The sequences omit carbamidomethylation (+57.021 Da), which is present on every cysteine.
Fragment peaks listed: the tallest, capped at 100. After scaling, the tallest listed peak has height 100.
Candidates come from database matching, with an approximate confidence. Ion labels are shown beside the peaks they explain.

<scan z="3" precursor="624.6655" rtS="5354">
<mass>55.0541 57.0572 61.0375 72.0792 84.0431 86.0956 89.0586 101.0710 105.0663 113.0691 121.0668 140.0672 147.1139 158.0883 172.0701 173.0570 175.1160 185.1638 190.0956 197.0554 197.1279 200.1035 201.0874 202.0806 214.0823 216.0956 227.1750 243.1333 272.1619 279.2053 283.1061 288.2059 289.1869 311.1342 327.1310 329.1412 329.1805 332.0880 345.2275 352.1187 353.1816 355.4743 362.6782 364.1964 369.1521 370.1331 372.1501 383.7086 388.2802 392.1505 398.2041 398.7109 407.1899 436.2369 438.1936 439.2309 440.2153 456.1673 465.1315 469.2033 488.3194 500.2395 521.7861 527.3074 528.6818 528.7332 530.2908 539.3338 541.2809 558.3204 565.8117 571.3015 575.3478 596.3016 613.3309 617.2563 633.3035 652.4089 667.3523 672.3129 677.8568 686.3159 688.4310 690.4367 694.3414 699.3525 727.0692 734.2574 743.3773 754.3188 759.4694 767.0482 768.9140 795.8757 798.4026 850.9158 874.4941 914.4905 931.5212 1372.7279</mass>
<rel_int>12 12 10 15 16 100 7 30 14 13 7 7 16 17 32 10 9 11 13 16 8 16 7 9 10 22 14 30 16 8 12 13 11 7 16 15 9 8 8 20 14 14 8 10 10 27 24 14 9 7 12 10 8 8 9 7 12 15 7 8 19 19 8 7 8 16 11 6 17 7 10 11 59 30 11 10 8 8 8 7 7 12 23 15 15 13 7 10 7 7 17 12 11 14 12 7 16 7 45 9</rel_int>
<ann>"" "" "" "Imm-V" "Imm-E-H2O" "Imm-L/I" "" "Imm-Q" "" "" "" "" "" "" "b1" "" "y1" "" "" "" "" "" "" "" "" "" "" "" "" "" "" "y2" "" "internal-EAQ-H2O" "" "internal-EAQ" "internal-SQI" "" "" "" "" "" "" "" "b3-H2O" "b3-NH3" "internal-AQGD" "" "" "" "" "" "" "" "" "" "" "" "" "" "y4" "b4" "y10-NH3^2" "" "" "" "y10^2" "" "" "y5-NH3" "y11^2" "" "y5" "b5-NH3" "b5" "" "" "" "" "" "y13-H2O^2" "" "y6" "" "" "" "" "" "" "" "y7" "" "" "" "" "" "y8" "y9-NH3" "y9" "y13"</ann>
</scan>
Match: (+43.01)-QSQILEAQGDAISTVLR (85%)
Formula: C78H134N24O29; Theoretical neutral mass: 1870.9749 Da; Error: -0.1 ppm; Taxon: Haloferax mediterranei; Neutral mass: 1870.975 Da

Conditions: Species of origin: Haloferax mediterranei ATCC 33500. Recorded for this sample: strain: R-4 (ATCC 33500); material: membrane fraction (detergent micelles); genotype: wild type; treatment: anaerobic with 50 mM nitrate (denitrifying); time: 6 days anaerobic incubation; medium: 20% salt water with 0.5% yeast extract; extract: Triton X-100 solubilised membrane proteins; method: reversed-phase peptide LC, positive ESI QTOF, Auto MS/MS. Proteins were digested with trypsin. Precursors were fragmented using CID.